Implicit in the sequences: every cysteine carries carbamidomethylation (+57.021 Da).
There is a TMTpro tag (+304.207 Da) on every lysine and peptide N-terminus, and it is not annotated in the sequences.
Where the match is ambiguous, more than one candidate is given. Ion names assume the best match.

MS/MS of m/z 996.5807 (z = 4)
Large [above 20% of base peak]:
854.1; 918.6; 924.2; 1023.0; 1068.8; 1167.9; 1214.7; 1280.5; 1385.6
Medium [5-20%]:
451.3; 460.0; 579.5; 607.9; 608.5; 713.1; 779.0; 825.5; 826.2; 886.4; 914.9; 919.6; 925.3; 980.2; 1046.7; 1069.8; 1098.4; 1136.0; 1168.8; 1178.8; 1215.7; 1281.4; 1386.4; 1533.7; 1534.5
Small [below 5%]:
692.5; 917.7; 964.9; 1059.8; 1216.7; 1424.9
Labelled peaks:
451.3	y1 +K
579.5	y2 +Q
692.5	y3 +L
918.6	y5 +PE
460.0	y5++
1046.7	y7 +GA
1214.7	y9 +PA
607.9	y9++
1424.9	y11 +PL
713.1	y11++
825.5	y13++ +PQ
1068.8	b12++
1167.9	b14++ +PT
779.0	b14+++
1280.5	b16++ +PQ
854.1	b16+++
886.4	b17+++ +P
1385.6	b18++ +L
980.2	b20+++ +PA
1533.7	b22++ +GA
1023.0	b22+++
1136.0	b25+++ +PEL
1178.8	b26+++ +Q
924.2	b18+++ or y15++
919.6	y5 isotope
1215.7	y9 isotope
Sequence: KKPGPAPSEETTPTPQPLPAGAPELQK
Assignment confidence: 0.90
Formula: C155[13C]28H300N36[15N]8O52
Precursor error: +1.3 ppm
Cleavages seen: 10 of 26
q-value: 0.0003

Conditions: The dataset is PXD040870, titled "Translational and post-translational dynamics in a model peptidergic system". Organism of origin: Rattus norvegicus. Tissue lysed, trypsin digested, TMTpro 16-plex labelled and pooled; high pH reversed-phase fractionation (20 fractions) or TiO2/FeNTA phosphopeptide enrichment; nano-LC Orbitrap Fusion Lumos, SPS-MS3. Sample conditions: strain: Sprague Dawley; material: supraoptic nucleus (neuronal cell bodies); group: treatments mixed within TMT plex: control and 48 h water deprivation; fraction: 13. The digest was prepared with trypsin. For these measurements the instrument was Orbitrap Fusion Lumos and fragmentation was done by CID. Low-resolution MS/MS; allow 0.5 m/z on fragment masses.